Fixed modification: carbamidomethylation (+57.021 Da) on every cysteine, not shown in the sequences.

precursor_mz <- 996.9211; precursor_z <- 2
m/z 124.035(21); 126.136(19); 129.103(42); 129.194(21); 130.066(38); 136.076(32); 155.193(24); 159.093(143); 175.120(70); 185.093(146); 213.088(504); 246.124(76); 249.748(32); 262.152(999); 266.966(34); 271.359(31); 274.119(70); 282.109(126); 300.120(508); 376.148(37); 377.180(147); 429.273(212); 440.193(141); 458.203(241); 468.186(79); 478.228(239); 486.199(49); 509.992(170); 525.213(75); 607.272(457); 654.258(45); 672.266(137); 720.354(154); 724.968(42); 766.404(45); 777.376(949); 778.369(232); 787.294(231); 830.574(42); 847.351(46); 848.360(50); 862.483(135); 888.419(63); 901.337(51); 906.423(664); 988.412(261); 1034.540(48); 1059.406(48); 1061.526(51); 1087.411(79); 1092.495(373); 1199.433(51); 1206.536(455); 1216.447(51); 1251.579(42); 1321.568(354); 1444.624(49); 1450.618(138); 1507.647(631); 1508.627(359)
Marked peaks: 175.120 [y_1], 262.152 [y_2], 377.180 [y_3], 478.228 [y_4], 607.272 [y_5], 720.354 [y_6], 777.376 [y_7], 906.423 [y_8], 1092.495 [y_9], 1206.536 [y_10], 1321.568 [y_11], 1450.618 [y_12], 1507.647 [y_13], 847.351 [y_14++], 213.088 [b_2], 300.120 [b_3], 486.199 [b_4], 672.266 [b_6], 787.294 [b_7], 901.337 [b_8], 1087.411 [b_9], 1216.447 [b_10], 888.419 [y_8-H2O], 282.109 [b_3-H2O], 468.186 [b_4-H2O], 525.213 [b_5-H2O], 654.258 [b_6-H2O], 1199.433 [b_10-NH3], 185.093 [a_2], 458.203 [a_4], 988.412 [p-NH3++], 246.124 [SW-CO internal], 274.119 [SW internal], 159.093 [Imm-W]
Top candidate: PDSWGEDNWEGLETDSR (near certain, 99%)
Elemental formula: C84H117N23O34
Mass error: +7.2 ppm
Bonds covered: 15 of 16
Order not fixed by the main ion series: P1-D2

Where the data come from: The biological material was derived from Homo sapiens. Protease: trypsin. The fragments were produced by HCD.